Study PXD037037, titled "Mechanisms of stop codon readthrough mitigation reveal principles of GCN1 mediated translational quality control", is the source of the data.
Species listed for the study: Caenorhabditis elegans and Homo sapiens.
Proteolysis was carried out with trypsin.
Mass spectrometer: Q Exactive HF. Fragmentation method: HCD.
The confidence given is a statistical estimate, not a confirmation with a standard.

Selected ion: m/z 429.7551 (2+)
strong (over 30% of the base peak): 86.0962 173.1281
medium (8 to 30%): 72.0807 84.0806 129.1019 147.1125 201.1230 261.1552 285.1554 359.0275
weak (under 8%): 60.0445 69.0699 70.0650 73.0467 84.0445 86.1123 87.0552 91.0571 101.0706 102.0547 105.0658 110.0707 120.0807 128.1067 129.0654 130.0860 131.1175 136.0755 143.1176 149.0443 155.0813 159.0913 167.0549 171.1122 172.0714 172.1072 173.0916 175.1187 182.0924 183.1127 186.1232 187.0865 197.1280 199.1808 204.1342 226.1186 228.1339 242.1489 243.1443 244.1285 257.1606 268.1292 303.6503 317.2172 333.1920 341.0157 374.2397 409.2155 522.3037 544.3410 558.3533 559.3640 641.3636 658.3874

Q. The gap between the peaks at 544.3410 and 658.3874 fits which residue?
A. The gap is 114.0464, which matches asparagine (N), residue mass 114.0429.

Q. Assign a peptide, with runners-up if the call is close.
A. SINGLINK 99%

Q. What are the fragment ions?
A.
a1+	60.0445
imm. K-NH3	84.0806
imm. L/I	86.0962
imm. N	87.0552
y1-H2O+	129.1019
y1-NH3+	130.0860
internal GL-CO	143.1176
y1+	147.1125
internal GL	171.1122
internal NG	172.0714
a2+	173.1281
b2-H2O+	183.1127
b2+	201.1230
internal IN	228.1339
y2-H2O+	243.1443
y2-NH3+	244.1285
y2+	261.1552
internal ING	285.1554
y3+	374.2397
y5+	544.3410
y6-NH3+	641.3636
y6+	658.3874

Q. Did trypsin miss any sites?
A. No missed cleavages.

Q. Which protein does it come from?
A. Pre-mRNA-splicing factor CWC22 homolog (CWC22, Q9HCG8, Homo sapiens), residues 165 to 172.

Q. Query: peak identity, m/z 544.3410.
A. Peak m/z 544.3410 -> y5+: the last 5 residues (GLINK), charge 1+.